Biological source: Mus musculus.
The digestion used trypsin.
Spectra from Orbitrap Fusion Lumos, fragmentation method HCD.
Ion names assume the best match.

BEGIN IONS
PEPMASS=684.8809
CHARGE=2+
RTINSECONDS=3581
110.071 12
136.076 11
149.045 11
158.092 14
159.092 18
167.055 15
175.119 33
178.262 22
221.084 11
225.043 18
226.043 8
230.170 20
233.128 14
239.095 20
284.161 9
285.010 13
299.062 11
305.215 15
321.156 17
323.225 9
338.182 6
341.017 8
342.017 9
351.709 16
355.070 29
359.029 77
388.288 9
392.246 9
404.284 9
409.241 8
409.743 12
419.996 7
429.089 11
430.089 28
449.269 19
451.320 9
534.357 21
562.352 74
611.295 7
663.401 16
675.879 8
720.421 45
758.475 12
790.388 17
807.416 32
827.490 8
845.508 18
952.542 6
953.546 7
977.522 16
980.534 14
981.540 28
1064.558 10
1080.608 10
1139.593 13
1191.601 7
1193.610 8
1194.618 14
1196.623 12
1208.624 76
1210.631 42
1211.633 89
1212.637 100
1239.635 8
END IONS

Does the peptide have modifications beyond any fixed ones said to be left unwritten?
Yes. What should be reported: a TMTpro tag on the N-terminus.

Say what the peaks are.
- y1, 175.119
- y2, 338.182
- y4, 611.295
- y6, 807.416
- y8, 977.522
- b1, 392.246
- b2, 449.269
- b3, 562.352
- b5, 758.475
- b6, 845.508
- y1-NH3, 158.092
- y2-NH3, 321.156
- y6-NH3, 790.388
- b6-H2O, 827.490
- a3, 534.357
- p-H2O²⁺, 675.879
- int. PVS, 284.161
- imm. Y, 136.076
- imm. W, 159.092
- intact tag, 305.215

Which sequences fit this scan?
(tmtpro)-SGIPVSWYR (very likely, 90%)

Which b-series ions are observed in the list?
b1, b2, b3, b5 and b6.

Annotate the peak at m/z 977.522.
The peak at m/z 977.522 is assigned to y8, which represents the last 8 residues (GIPVSWYR), charge 1+.

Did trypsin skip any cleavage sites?
Missed sites: 0.